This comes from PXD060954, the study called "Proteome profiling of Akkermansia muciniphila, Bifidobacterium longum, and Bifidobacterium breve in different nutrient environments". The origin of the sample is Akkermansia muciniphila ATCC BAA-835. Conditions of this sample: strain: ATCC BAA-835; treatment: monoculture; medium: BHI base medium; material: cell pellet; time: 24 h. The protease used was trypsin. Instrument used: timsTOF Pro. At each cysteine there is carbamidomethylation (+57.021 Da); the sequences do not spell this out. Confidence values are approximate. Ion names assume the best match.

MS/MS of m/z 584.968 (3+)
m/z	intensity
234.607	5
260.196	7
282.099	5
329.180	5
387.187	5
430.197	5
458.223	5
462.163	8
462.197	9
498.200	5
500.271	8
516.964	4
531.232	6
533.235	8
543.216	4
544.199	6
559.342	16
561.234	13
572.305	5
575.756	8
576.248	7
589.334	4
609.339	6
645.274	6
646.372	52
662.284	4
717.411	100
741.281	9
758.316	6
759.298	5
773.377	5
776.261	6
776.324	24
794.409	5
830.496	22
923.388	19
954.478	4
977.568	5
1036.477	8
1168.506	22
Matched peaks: y_2 +IK = 260.20, y_5 +GIE = 559.34, y_6 +S = 646.37, y_7 +A = 717.41, y_8 +L = 830.50, y_9 +F = 977.57, b_4 = 462.16, b_5 +V = 561.23, b_6 +T = 662.28, b_7 +N = 776.32, b_8 +F = 923.39, b_9 +L = 1036.48, b_5-H2O = 543.22, b_5-NH3 = 544.20, b_7-H2O = 758.32, b_7-NH3 = 759.30, a_5 = 533.24, int. LASG = 329.18, int. SGIE = 387.19
Suggested sequence: MTDNVTNFLASGIEIK (prob. 0.99)
Molecular formula: C76H125N19O26S
Monoisotopic mass: 1751.8764 Da
Share of listed intensity explained: 69%
Backbone bonds with an ion: 9 of 15
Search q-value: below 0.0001
From protein: Polymer-forming cytoskeletal protein (Amuc_1317, B2URQ6)
Precursor neutral mass: 1751.882 Da
Stretches of unproven order: M1-N4, G12-E14, I15-K16